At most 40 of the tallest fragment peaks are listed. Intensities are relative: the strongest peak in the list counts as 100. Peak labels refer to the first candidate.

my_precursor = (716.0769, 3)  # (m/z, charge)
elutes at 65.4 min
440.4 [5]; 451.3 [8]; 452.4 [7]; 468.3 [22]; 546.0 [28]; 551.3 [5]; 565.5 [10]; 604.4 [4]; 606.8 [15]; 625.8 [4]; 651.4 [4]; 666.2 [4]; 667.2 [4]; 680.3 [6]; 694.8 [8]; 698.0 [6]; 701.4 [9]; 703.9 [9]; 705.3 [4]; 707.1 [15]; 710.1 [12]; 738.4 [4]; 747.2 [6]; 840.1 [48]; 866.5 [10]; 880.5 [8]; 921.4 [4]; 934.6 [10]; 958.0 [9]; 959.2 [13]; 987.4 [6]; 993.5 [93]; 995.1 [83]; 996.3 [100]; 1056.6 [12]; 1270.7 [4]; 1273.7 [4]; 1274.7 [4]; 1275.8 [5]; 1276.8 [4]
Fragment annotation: y1 +K(+304.21) (451.3); y3 +SL (651.4); y4 +S (738.4); y6 +PV (934.6); y7 2+ +R (546.0); y12 2+ (840.1); b1 +(+304.21)-Y (468.3); b2 +P (565.5); b6 (1056.6); b7 2+ +R (606.8); a1 (440.4); parent-H2O 3+ (710.1)
Likeliest peptide: (+304.21)-YPTFQDRPVSSLK(+304.21) 99%
Modifications: a TMTpro tag on the N-terminus and a TMTpro tag on K13
Precursor error: +0.4 ppm
Source protein: SH3 domain-binding protein 4 (SH3BP4, Q9P0V3)
Taxon: Homo sapiens

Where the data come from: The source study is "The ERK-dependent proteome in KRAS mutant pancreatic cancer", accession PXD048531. The sample originates from Homo sapiens. Sample details: material: cultured cells; health: pancreatic ductal adenocarcinoma (KRAS mutant); extract: total peptides (global proteome); multiplexed conditions: SCH772984 1 uM vs vehicle (DMSO), 1 h and 24 h; fraction: 16. Protein digestion was performed with trypsin. Fragmentation by CID; spectra measured on Orbitrap Fusion Lumos. Expect fragment mass errors of up to 0.5 m/z.